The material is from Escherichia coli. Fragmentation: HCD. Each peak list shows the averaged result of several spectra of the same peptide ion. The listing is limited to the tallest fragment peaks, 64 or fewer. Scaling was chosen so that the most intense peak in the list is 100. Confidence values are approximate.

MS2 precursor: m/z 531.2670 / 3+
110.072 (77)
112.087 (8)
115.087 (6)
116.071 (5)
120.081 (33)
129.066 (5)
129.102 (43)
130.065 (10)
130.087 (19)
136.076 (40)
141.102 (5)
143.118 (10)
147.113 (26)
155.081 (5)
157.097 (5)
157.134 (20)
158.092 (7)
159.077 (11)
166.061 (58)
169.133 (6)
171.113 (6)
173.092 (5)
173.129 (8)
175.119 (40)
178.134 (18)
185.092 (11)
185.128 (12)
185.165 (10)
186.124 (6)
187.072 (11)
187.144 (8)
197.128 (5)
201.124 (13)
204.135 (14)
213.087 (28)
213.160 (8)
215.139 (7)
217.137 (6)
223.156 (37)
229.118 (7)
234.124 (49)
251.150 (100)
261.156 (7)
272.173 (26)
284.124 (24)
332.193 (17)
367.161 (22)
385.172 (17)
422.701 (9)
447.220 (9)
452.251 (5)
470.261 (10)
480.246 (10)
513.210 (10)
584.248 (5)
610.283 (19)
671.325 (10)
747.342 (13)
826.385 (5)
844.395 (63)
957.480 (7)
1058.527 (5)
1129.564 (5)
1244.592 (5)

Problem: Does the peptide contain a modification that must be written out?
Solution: No modifications to list.

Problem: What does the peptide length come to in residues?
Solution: 15 amino acid residues.

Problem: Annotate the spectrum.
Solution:
110.072	imm. H
129.066	int(AG)
129.102	y1-H2O
130.087	y1-NH3
136.076	imm. Y
147.113	y1
155.081	int(AT-H2O)
159.077	int(DA-CO)
173.092	int(AT)
185.092	int(PD-CO)
186.124	y2-H2O
187.072	int(DA)
187.144	int(TL-CO)
197.128	int(TL-H2O)
204.135	y2
213.087	int(PD)
215.139	int(TL)
223.156	a2
251.150	b2
261.156	y3
284.124	int(PDA)
332.193	y4
385.172	int(PDAT)
422.701	y8++
447.220	y5
513.210	int(PHYD)
584.248	int(PHYDA)
610.283	y6
671.325	y13++
747.342	y7
826.385	y8-H2O
844.395	y8
957.480	y9
1058.527	y10
1129.564	y11
1244.592	y12

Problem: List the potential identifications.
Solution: LHPDATLPHYDAGGK - confident

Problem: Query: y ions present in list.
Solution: y1, y2, y3, y4, y5, y6, y7, y8, y9, y10, y11, y12 and y13.